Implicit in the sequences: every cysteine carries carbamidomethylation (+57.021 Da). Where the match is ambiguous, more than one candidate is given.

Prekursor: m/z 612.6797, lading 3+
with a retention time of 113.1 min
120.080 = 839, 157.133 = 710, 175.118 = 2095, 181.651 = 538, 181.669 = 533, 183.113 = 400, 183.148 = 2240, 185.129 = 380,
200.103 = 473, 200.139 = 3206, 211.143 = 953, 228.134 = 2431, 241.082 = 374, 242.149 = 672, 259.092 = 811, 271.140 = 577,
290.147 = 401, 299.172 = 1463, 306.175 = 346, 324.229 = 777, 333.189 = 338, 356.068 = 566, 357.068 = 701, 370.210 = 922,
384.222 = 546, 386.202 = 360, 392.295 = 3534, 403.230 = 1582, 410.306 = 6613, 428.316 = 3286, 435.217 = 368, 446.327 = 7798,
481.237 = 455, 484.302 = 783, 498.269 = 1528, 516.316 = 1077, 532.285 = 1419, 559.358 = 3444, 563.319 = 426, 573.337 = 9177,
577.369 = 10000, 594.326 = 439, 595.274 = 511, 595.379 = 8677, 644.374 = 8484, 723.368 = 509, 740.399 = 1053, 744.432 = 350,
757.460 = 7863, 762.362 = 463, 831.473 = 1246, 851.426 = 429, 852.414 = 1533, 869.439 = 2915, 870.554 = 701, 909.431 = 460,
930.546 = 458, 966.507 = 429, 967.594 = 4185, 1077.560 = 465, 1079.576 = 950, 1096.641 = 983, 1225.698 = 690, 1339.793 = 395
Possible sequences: {"NLAAQIEEPILAGLIDR": "99%"}
Molecular formula: C81H138N22O26; Precursor mass error: +1.1 ppm; Intensity explained: 53%; Cleavages seen: 13 of 16; Organism: Mycobacterium tuberculosis; Precursor neutral mass: 1835.017 Da; Residues whose order the peaks leave open: N1-L2, I6-E7, P9-I10
Peak identities: LA-CO internal at 157.133, y1 at 175.118, PI-CO internal at 183.148, LA internal at 185.129, AQ internal at 200.103, a2 at 200.139, PI internal at 211.143, b2 at 228.134, EE-H2O internal at 241.082, QI internal at 242.149, EE internal at 259.092, AAQ internal at 271.140, y2 at 290.147, b3 at 299.172, PIL internal at 324.229, b4 at 370.210, LAAQ internal at 384.222, y3-NH3 at 386.202, y3 at 403.230, b5-NH3 at 481.237, y9 2+ at 484.302, b5 at 498.269, y4 at 516.316, y5 at 573.337, b6-NH3 at 594.326, y6 at 644.374, b7-NH3 at 723.368, b7 at 740.399, y7 at 757.460, b8-H2O at 851.426, b8-NH3 at 852.414, b8 at 869.439, y9 at 967.594, b10 at 1079.576, y10 at 1096.641
Probable co-eluting peptide: MFGIQNAFVSVLAQGTR/3 at m/z 613.66, with y3 at 333.189, y5 at 532.285, b7 at 762.362, y8 at 831.473, b8 at 909.431, y9 at 930.546

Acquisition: The sample derives from Mycobacterium tuberculosis H37Rv. Peptides were generated by digestion with trypsin. Run on Orbitrap Eclipse.